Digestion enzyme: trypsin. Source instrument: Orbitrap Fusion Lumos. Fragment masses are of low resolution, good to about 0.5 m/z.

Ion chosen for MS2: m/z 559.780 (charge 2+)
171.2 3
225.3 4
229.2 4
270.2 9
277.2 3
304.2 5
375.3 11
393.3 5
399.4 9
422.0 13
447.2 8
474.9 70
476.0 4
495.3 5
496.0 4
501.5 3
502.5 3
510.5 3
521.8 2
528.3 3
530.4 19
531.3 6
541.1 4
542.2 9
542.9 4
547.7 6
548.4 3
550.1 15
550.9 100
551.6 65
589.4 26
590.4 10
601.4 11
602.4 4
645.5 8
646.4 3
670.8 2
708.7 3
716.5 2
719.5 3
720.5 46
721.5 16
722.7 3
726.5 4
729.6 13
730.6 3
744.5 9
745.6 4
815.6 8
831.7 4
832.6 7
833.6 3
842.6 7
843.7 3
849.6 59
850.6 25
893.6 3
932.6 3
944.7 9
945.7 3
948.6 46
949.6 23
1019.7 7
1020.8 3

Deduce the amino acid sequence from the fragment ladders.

The precursor at m/z 559.780, charge 2+, has a neutral mass of 1117.545 Da.

y series | from C-terminus | start H2O + H+ (19.018):
y2 304.2: +285.2 = tentatively E + R, or V + W, order unknown
y3 375.3: +71.1 = A
y5 589.4: +214.1 = tentatively D + V, or L/I + T, order unknown
y6 720.5: +131.1 = M
y7 849.6: +129.1 = E
y8 948.6: +99.0 = V
y9 1019.7: +71.1 = A
Last y -> MH+ (whole peptide): 98.9 = V

b series from the N-terminal end, starting value H+ (1.007):
b2 171.2: +170.2 = tentatively A + V, or G + L/I, order unknown
b3 270.2: +99.0 = V
b4 399.4: +129.2 = E
b5 530.4: +131.0 = M
b6 645.5: +115.1 = D
b7 744.5: +99.0 = V
b8 815.6: +71.1 = A
b9 944.7: +129.1 = E
From the end of the b ladder to the whole peptide (MH+, less water): 155.8 = R

The peptide that matches is VAVEMDVAER, with a calculated mass of 1117.544 Da.

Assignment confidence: 0.99
Peak assignments: 171.2 -> b2+, 270.2 -> b3+, 304.2 -> y2+, 375.3 -> y3+, 399.4 -> b4+, 474.9 -> y8++, 510.5 -> y9++, 530.4 -> b5+, 531.3 -> b5+ M+1, 550.9 -> parent-H2O++, 589.4 -> y5+, 590.4 -> y5+ M+1, 645.5 -> b6+, 646.4 -> b6+ M+1, 716.5 -> a7+, 720.5 -> y6+, 721.5 -> y6+ M+1, 726.5 -> b7-H2O+, 744.5 -> b7+, 745.6 -> b7+ M+1, 815.6 -> b8+, 849.6 -> y7+, 850.6 -> y7+ M+1, 944.7 -> b9+, 945.7 -> b9+ M+1, 948.6 -> y8+, 949.6 -> y8+ M+1, 1019.7 -> y9+, 1020.8 -> y9+ M+1